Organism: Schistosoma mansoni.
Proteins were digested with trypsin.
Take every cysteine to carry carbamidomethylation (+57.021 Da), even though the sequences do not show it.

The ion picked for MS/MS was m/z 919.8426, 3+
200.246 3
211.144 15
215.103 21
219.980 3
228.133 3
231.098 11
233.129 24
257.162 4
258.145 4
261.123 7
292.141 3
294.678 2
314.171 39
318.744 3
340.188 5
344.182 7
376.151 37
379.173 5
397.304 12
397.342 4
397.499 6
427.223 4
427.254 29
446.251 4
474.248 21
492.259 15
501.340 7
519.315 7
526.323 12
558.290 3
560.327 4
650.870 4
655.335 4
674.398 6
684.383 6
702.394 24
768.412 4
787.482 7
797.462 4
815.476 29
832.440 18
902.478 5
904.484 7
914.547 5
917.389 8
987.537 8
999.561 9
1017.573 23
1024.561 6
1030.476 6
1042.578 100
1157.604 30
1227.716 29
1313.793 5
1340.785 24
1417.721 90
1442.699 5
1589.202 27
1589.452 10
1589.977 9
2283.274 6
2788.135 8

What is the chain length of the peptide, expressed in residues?
Residues: 25.

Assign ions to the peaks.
{"y4+": 501.340, "y7+ +ESD": 832.440, "y9+ +PL": 1042.578, "y10+ +D": 1157.604, "y12+ +PY": 1417.721, "b2+ +DV": 215.103, "b3+ +V": 314.171, "b4+ +L": 427.254, "b5+ +V": 526.323, "b9+": 904.484, "b10+ +L": 1017.573, "b12+ +PL": 1227.716, "b13+ +I": 1340.785, "y2-H2O+": 257.162, "y2-NH3+": 258.145, "y9-H2O+": 1024.561, "b10-H2O+": 999.561, "internal LP": 211.144, "internal PY-CO": 233.129, "internal PY": 261.123, "internal PGH": 292.141, "internal PLE": 340.188, "internal PYD": 376.151, "internal PGHS": 379.173, "internal PGHSL": 492.259}

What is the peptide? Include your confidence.
1. DVVLVPGHSLPLIPYDPLESDLLQK [99%]

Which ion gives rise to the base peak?
The peak at m/z 1042.578 is the ion y9+, which here means the last 9 residues (PLESDLLQK), charge 1+.